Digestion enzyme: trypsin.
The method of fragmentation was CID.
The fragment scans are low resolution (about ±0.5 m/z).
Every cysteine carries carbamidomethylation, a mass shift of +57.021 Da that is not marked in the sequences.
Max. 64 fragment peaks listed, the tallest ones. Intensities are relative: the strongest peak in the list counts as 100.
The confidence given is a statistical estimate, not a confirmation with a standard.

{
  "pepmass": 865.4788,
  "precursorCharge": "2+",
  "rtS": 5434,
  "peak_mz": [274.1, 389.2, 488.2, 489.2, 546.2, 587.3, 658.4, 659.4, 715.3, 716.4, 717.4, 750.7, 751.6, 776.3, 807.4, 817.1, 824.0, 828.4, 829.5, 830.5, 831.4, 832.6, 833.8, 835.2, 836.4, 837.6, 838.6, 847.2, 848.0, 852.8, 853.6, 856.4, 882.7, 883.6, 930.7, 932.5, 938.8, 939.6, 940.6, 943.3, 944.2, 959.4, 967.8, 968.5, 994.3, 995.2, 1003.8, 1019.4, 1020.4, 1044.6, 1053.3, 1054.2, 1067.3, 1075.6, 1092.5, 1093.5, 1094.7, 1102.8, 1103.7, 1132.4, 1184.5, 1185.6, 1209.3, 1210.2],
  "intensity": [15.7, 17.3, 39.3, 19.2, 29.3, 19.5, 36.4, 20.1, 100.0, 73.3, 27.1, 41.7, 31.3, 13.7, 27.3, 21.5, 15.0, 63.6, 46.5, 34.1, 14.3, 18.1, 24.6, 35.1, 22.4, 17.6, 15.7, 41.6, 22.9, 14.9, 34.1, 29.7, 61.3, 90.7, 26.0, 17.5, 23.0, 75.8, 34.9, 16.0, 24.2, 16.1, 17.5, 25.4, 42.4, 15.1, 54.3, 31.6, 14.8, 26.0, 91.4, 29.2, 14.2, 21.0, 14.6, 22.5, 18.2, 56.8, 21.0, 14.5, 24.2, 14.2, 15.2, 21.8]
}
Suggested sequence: AVNSLLLSCLIEELR, probability 90%
Modified residues: only the fixed ones | Calculated monoisotopic mass: 1728.9444 Da | Error: -0.8 ppm | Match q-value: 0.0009 | Observed mass: 1728.943 Da | Order not shown by the fragments: A1-L6, C9-I11, E12-R15
Annotated peaks: 546.2: y4, 856.4: precursor-H2O²⁺, 932.5: y7, 1019.4: y8, 1020.4: y8 iso1, 1132.4: y9, 1184.5: b11, 1185.6: b11 iso1